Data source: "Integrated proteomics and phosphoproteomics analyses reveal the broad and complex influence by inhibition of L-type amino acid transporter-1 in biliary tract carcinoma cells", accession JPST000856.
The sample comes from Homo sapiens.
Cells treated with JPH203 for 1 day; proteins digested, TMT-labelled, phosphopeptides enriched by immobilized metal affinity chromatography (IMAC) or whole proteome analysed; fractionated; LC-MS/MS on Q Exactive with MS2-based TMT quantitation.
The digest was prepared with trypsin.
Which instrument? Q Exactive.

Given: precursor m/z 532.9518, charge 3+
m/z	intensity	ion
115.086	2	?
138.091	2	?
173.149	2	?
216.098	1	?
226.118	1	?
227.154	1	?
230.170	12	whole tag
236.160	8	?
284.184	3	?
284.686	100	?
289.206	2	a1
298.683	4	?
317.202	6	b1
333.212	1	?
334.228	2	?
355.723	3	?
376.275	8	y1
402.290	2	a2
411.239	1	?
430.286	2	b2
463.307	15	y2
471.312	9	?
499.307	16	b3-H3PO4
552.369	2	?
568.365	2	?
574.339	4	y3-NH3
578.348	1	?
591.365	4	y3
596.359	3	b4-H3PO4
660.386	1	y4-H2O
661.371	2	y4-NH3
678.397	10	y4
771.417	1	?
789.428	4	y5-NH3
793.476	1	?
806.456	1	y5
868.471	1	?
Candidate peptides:
1) [TMT6plex]-SLS[Phospho]PPQSQSK[TMT6plex] (prob. 99%)
Mods: a TMT 6/10/11-plex tag on the N-terminus, phosphorylation on S3 and a TMT 6/10/11-plex tag on K10
Precursor mass error: +0.6 ppm
Bond coverage: 7 of 9
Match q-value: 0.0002
Protein match: BAR/IMD domain-containing adapter protein 2 (BAIAP2, Q9UQB8)
Measured neutral mass: 1595.834 Da